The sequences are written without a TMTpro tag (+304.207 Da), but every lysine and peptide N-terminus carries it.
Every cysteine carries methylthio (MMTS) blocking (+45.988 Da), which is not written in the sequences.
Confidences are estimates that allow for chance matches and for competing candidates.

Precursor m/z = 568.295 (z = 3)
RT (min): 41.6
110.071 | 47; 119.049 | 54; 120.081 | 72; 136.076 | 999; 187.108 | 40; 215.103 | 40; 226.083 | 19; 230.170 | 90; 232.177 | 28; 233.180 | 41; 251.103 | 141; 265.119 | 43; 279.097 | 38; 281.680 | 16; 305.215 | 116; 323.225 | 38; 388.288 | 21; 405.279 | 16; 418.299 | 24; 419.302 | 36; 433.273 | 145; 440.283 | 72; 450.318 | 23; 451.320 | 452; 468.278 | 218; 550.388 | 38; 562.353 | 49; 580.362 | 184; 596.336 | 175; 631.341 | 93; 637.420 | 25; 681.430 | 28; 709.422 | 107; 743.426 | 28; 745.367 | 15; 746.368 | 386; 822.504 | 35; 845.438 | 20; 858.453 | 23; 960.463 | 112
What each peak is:
451.320: y1
580.362: y2
743.426: y3
858.453: y4
468.278: b1
631.341: b2
746.368: b3
845.438: b4
960.463: b5
562.353: y2-H2O
281.680: y2-H2O^2
440.283: a1
187.108: int. DV-CO
215.103: int. DV
251.103: int. YD-CO
279.097: int. YD
136.076: immonium Y
305.215: tag ion
Rank 1: YYDVDYEK
Match confidence: 0.99
Mods: only the fixed ones
Formula: C67[13C]14H117N11[15N]4O24
Calculated monoisotopic mass: 1701.8747 Da
Intensity explained: 73%
Backbone bonds with an ion: 7 of 7
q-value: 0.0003
Source protein: Protein disulfide-isomerase A3 (PDIA3, P30101)
Species: Homo sapiens
Observed mass: 1701.863 Da

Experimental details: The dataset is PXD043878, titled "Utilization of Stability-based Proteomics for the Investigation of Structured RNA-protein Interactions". Organism: Homo sapiens. The protein sample was treated with trypsin for digestion. Tandem mass spectra were obtained on Orbitrap Exploris 480 by means of HCD fragmentation.